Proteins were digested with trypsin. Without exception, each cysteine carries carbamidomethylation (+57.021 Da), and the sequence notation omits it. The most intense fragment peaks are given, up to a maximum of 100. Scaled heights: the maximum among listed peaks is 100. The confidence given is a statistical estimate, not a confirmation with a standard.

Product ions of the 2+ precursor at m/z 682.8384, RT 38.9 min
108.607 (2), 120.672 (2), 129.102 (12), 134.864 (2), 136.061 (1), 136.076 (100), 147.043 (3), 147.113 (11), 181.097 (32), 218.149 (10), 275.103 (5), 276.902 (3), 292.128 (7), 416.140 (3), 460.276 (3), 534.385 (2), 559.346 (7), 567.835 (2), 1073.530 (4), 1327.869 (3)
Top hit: YQDGDQVVEIAK (confidence 90%)
Modified residues: none; Error: +0.2 ppm; Bonds covered: 5 of 11; Order not fixed by the main ion series: Y1-Q2, D3-V7, E9-I10
Identified fragments: imm. Y (136.076) | y1-H2O (129.102) | y1 (147.113) | y2 (218.149) | y5 (559.346) | b2 (292.128) | b2-NH3 (275.103) | y4 (460.276) | QDGD internal (416.140)